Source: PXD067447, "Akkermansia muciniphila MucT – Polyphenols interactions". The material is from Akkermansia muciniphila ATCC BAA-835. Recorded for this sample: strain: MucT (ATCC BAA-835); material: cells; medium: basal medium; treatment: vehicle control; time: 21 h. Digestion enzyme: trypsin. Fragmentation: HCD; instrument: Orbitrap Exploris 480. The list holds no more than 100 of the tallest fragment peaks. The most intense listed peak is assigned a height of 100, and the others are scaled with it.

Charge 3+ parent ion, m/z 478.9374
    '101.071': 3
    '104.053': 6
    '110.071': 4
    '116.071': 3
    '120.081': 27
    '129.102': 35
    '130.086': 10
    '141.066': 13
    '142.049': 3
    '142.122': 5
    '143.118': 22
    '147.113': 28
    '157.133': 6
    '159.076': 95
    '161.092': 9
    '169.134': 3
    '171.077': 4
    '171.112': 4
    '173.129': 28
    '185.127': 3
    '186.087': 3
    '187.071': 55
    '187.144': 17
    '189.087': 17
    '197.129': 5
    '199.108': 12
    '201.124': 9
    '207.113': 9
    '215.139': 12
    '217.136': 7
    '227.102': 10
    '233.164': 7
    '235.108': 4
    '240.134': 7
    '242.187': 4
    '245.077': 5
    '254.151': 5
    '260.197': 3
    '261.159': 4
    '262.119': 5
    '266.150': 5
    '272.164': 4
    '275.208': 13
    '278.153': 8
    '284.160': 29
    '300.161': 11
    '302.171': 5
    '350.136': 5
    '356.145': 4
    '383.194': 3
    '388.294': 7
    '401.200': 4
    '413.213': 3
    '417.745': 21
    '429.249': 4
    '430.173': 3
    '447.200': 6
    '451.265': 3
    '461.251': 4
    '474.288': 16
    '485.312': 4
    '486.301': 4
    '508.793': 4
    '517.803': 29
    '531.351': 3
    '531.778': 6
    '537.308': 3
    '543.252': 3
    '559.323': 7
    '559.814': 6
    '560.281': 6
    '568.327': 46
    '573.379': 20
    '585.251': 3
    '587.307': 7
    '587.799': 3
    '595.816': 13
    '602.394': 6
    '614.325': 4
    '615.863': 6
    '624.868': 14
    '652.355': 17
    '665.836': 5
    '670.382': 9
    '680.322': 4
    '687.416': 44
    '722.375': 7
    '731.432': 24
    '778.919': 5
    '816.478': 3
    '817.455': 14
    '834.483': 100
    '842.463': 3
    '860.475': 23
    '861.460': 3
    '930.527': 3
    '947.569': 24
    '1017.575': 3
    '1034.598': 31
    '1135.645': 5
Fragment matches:
- 147.113: y1
- 275.208: y2
- 388.294: y3
- 687.416: y6
- 834.483: y7
- 417.745: y7(2+)
- 947.569: y8
- 474.288: y8(2+)
- 1034.598: y9
- 517.803: y9(2+)
- 1135.645: y10
- 568.327: y10(2+)
- 624.868: y11(2+)
- 187.071: b2
- 401.200: b4
- 129.102: y1-H2O
- 130.086: y1-NH3
- 670.382: y6-NH3
- 817.455: y7-NH3
- 1017.575: y9-NH3
- 508.793: y9-H2O(2+)
- 559.323: y10-H2O(2+)
- 559.814: y10-NH3(2+)
- 615.863: y11-H2O(2+)
- 383.194: b4-H2O
- 159.076: a2
- 272.164: a3
- 157.133: internal AL-CO
- 161.092: internal TS-CO
- 171.077: internal TS-H2O
- 173.129: internal SI-CO
- 185.127: internal AL
- 186.087: internal GQ
- 187.144: internal LT-CO
- 189.087: internal TS
- 197.129: internal LT-H2O
- 201.124: internal SI
- 215.139: internal LT
- 233.164: internal IF-CO
- 242.187: internal IK
- 261.159: internal IF
- 262.119: internal FN
- 284.160: internal LTS-H2O
- 302.171: internal LTS
- 413.213: internal NGQI
- 447.200: internal FNGQ
- 101.071: immonium Q
- 120.081: immonium F
Best hit: DALTSIFNGQIKK [0.99]
Formula: C64H107N17O20
Theoretical neutral mass: 1433.7878 Da
Error: +1.8 ppm
Matched intensity: 70%
Bond coverage: 9 of 12
Protein match: Glutamine amidotransferase class-II (Amuc_0458, B2UNI4)
Residues: 77-89
Species: Akkermansia muciniphila
Measured neutral mass: 1433.790 Da
Residues the ladder does not order: D1-A2, N8-Q10